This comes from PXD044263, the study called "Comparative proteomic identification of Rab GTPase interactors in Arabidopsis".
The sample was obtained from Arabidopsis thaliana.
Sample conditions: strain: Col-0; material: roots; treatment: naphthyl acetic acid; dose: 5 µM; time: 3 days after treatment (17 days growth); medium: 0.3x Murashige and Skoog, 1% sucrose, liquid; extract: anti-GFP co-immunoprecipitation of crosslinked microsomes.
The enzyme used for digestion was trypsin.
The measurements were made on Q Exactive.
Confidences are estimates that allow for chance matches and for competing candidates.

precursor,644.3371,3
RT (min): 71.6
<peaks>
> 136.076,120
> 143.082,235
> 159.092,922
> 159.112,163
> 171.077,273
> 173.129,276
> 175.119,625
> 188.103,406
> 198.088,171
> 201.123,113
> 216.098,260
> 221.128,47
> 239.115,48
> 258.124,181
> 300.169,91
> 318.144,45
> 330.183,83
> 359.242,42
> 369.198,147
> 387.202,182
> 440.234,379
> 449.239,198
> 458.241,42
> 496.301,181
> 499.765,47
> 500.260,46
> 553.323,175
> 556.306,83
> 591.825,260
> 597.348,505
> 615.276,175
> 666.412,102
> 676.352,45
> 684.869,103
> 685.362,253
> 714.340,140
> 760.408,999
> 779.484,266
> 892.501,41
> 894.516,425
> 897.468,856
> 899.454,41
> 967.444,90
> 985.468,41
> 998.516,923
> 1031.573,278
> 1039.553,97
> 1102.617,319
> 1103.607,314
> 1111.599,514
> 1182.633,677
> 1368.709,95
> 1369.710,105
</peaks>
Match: NTFSLWALTHYTHALR (very high)
Modified residues: none | Elemental formula: C90H131N25O23 | Theoretical neutral mass: 1929.9850 Da | Matched intensity: 71% | Bond coverage: 11 of 15 | Observed mass: 1929.989 Da
Assigned peaks: 175.12 -> y1; 359.24 -> y3; 496.30 -> y4; 597.35 -> y5; 760.41 -> y6; 897.47 -> y7; 449.24 -> y7(2+); 998.52 -> y8; 499.77 -> y8(2+); 1111.60 -> y9; 556.31 -> y9(2+); 1182.63 -> y10; 591.83 -> y10(2+); 1368.71 -> y11; 684.87 -> y11(2+); 216.10 -> b2; 440.23 -> y7-H2O(2+); 676.35 -> y11-NH3(2+); 198.09 -> b2-H2O; 188.10 -> a2; 173.13 -> internal SL-CO; 201.12 -> internal SL; 239.12 -> internal TH; 258.12 -> internal WA; 300.17 -> internal LW; 387.20 -> internal SLW; 458.24 -> internal SLWA; 136.08 -> immonium Y; 159.09 -> immonium W; 1369.71 -> y11+i